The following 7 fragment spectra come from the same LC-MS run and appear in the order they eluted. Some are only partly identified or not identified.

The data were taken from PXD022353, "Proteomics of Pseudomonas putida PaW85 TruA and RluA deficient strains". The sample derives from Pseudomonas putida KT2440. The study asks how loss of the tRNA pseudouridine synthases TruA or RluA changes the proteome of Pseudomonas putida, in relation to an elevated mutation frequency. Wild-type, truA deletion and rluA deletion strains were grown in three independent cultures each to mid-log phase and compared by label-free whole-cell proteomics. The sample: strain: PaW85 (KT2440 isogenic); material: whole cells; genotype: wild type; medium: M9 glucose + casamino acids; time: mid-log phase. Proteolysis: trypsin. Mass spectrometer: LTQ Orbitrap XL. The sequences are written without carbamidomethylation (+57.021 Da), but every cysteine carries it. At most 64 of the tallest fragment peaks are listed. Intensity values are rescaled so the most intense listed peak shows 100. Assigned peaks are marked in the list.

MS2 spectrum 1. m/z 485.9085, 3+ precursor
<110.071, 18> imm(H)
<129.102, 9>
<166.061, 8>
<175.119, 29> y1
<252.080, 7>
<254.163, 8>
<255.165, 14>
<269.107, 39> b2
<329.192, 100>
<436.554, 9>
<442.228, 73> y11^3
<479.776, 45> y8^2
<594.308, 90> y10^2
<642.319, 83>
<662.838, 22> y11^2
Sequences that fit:
1. MHNDKGDRVVER (prob. 90%)
Mods: none

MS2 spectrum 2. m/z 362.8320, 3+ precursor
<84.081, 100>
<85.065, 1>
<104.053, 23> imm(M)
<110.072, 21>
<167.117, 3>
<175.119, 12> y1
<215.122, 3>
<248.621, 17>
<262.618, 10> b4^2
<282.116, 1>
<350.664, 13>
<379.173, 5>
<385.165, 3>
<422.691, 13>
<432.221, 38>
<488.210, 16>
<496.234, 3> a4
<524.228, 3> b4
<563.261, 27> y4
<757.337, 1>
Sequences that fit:
1. M[Oxidation]GYREQMR (prob. 30%)

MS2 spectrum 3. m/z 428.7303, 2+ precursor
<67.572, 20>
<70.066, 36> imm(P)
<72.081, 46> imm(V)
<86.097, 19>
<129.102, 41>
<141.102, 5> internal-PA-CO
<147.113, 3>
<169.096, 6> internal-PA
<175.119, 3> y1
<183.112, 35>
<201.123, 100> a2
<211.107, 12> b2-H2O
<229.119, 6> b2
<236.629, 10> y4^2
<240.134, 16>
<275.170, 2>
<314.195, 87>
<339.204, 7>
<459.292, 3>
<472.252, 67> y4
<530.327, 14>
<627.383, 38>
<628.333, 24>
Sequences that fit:
1. EVGVPAER (prob. 50%)

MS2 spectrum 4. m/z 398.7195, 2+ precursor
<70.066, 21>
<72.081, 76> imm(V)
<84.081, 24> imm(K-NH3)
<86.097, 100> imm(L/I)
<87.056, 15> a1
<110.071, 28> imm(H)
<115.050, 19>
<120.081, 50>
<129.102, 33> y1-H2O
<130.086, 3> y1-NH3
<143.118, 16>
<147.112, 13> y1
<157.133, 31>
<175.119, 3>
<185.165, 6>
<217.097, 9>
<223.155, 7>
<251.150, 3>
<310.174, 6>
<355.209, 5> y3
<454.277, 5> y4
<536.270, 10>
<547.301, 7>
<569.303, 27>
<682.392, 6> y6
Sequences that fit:
1. NDIVAHK (prob. 80%)
2. NILHGDK (prob. 5%)

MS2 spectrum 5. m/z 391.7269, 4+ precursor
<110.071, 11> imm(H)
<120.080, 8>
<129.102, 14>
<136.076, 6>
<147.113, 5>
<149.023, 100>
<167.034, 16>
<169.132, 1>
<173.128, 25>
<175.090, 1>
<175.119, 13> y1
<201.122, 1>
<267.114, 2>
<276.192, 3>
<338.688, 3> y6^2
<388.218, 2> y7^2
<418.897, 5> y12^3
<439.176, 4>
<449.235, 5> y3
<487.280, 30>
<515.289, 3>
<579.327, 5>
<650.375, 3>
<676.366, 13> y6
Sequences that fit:
1. LPVHASLAVGAVHHR (prob. 90%)
Mods: none

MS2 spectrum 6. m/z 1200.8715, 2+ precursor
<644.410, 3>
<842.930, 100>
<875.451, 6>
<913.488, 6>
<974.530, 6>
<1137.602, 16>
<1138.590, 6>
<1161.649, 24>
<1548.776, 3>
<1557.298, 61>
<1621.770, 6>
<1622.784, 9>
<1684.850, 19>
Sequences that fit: unassigned

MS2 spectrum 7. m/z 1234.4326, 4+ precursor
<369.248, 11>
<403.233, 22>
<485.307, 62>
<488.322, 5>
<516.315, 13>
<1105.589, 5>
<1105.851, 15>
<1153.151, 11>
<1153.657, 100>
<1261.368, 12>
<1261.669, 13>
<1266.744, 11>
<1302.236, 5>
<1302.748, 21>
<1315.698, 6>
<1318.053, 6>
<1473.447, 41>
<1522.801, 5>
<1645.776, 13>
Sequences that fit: no peptide assigned